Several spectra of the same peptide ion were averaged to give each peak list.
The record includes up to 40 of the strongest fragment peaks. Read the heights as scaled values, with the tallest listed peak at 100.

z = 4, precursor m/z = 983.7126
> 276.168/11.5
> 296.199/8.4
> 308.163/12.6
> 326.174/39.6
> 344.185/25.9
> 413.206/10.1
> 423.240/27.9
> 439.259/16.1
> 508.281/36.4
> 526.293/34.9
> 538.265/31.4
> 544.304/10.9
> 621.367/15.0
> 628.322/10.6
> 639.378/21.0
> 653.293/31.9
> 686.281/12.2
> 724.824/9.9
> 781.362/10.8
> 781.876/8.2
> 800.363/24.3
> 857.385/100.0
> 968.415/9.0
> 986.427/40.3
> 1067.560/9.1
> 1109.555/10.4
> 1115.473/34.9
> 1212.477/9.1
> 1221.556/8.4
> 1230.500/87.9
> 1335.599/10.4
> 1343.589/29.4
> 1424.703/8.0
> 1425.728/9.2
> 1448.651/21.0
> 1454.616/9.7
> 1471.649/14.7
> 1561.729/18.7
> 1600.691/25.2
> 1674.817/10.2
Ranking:
1) ETILSLPGSEWEKEDYLN(deam)LIEQLDEEGFDDFTR 0.90
PTMs: deamidation on N18; Theoretical neutral mass: 3930.8211 Da; Matched intensity: 74%; Bonds covered: 14 of 32; From protein: Ribosomal protein S12 methylthiotransferase accessory factor YcaO (ycaO, P75838); Order not fixed by the main ion series: E1-I3, L4-S5, L6-I20, T32-R33
Annotated peaks:
mz,ion
276.168,y2
326.174,b3-H2O
344.185,b3
423.240,y3
439.259,b4-H2O
526.293,b5-H2O
538.265,y4
544.304,b5
639.378,b6-H2O
653.293,y5
686.281,internal PGSEWE
800.363,y6
857.385,y7
968.415,y8-H2O
986.427,y8
1115.473,y9
1212.477,y10-H2O
1230.500,y10
1343.589,y11
1454.616,y12-NH3
1471.649,y12
1600.691,y13

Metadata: Biological source: Escherichia coli. Which fragmentation method? HCD.